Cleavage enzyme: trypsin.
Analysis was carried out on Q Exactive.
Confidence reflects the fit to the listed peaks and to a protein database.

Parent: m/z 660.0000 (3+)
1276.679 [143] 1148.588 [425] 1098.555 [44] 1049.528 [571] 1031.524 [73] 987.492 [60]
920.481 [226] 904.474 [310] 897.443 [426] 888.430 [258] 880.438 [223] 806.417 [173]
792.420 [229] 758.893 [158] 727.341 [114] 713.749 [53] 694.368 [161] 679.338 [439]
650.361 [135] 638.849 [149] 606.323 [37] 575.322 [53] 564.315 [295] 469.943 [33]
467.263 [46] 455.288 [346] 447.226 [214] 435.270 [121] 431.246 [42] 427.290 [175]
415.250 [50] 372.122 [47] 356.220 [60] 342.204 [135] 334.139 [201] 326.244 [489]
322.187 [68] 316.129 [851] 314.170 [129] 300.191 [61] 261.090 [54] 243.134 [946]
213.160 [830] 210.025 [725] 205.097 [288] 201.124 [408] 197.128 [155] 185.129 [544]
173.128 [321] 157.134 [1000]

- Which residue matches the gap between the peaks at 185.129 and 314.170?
  Difference 129.041, in line with glutamate (E) (residue mass 129.043).

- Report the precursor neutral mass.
  Using (m/z − 1.00728) × 3, the mass is 1976.978 Da.

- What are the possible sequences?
  AIEMEQKVEQLDEIFR
Match probability: 99%

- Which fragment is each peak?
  {"a2": 157.134, "b2": 185.129, "int. IE": 243.134, "int. EM": 261.090, "b3": 314.170, "y2": 322.187, "y3": 435.270, "y4": 564.315, "y10^2+": 638.849, "y5": 679.338, "y11-NH3^2+": 694.368, "y12-NH3^2+": 758.893, "y6": 792.420, "y14-H2O^2+": 888.430, "y14^2+": 897.443, "y7": 920.481, "y8-H2O": 1031.524, "y8": 1049.528, "y9": 1148.588, "y10": 1276.679}

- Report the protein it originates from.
  Vitellogenin-3 (vit-3, Q9N4J2), residues 323 to 338.

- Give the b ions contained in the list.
  b2 and b3.